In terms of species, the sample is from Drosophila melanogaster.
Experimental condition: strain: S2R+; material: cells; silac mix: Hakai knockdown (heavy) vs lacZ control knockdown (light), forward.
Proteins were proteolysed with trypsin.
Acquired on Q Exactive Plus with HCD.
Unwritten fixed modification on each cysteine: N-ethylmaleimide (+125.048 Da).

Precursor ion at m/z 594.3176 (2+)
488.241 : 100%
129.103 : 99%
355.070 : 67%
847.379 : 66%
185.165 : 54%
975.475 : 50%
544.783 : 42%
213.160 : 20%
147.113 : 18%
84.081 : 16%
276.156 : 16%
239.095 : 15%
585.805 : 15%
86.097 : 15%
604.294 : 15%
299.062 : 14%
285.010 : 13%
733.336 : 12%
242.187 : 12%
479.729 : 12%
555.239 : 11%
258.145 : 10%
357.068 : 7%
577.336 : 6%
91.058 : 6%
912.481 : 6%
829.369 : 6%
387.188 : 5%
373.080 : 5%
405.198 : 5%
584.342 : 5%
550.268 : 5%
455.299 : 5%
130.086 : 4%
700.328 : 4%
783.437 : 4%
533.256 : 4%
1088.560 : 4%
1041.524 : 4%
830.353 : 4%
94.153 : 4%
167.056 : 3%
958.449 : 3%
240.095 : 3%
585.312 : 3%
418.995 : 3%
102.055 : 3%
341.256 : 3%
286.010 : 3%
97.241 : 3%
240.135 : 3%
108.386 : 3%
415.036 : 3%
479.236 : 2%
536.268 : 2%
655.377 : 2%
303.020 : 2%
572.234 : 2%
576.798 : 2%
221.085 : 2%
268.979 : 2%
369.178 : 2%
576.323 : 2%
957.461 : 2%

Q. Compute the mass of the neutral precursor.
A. Subtract 1.00728 from the m/z and multiply the result by 2: 1186.621 Da.

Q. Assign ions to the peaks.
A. 147.11 [y1], 276.16 [y2], 405.20 [y3], 533.26 [y4], 604.29 [y5], 733.34 [y6], 847.38 [y7], 975.48 [y8], 488.24 [y8 2+], 1088.56 [y9], 544.78 [y9 2+], 213.16 [b2], 341.26 [b3], 455.30 [b4], 584.34 [b5], 655.38 [b6], 783.44 [b7], 912.48 [b8], 1041.52 [b9], 129.10 [y1-H2O], 130.09 [y1-NH3], 258.15 [y2-H2O], 387.19 [y3-H2O], 829.37 [y7-H2O], 830.35 [y7-NH3], 957.46 [y8-H2O], 958.45 [y8-NH3], 479.24 [y8-H2O 2+], 479.73 [y8-NH3 2+], 536.27 [y9-NH3 2+], 185.17 [a2], 585.31 [p-H2O 2+], 585.81 [p-NH3 2+], 242.19 [int(LK)], 84.08 [K-NH3 immonium], 86.10 [L/I immonium], 102.06 [E immonium]

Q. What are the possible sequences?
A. VLKNEAQEEK 99%

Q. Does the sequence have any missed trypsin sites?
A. Yes: after K3 (1 in all).

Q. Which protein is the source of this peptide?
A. T-complex protein 1 subunit beta (CCT2, Q9W392), residues 10 to 19.

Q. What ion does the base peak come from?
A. The peak at m/z 488.241 is y8 2+: the last 8 residues (KNEAQEEK), charge 2+.

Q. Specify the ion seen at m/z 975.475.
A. m/z 975.475 is due to y8, that is, the last 8 residues (KNEAQEEK), charge 1+.